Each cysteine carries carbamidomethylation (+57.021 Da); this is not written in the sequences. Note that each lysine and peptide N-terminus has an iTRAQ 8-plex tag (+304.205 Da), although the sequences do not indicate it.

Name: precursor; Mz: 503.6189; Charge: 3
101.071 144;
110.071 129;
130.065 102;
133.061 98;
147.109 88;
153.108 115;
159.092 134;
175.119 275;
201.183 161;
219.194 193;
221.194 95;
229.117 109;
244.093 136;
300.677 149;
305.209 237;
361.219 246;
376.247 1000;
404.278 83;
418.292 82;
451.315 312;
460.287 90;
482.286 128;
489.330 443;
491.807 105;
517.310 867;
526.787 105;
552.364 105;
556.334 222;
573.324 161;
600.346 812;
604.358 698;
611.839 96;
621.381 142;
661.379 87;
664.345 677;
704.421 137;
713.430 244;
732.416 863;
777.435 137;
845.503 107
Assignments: 175.119 -> y1, 361.219 -> y3, 460.287 -> y4, 517.310 -> y5, 664.345 -> y6, 777.435 -> y7, 376.247 -> b1, 489.330 -> b2, 604.358 -> b3, 732.416 -> b4, 845.503 -> b5, 600.346 -> y6-CH4SO, 713.430 -> y7-CH4SO, 704.421 -> a4, 482.286 -> prec-CH4SO(3+), 229.117 -> internal ID, 244.093 -> internal DQ, 101.071 -> imm(Q)
Rank 1: AIDQIM[+15.9949]GVSVR, probability 0.99
PTMs: oxidation on M6
Elemental formula: C57[13C]7H113N18[15N]O20S
Calculated mass: 1507.8335 Da
Mass error: +0.9 ppm
Explained intensity: 70%
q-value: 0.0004
From protein: 2-isopropylmalate synthase (PTTT1_LOCUS46617, A0A8J9SG73)
Taxon: Phaeodactylum tricornutum
Neutral mass: 1507.835 Da
Order not fixed by the main ion series: S9-V10

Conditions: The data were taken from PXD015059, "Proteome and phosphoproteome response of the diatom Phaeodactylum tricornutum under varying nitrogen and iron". Biological source: Phaeodactylum tricornutum. Conditions of this sample: material: cells. The enzyme used for digestion was trypsin. Acquired on LTQ Orbitrap Velos.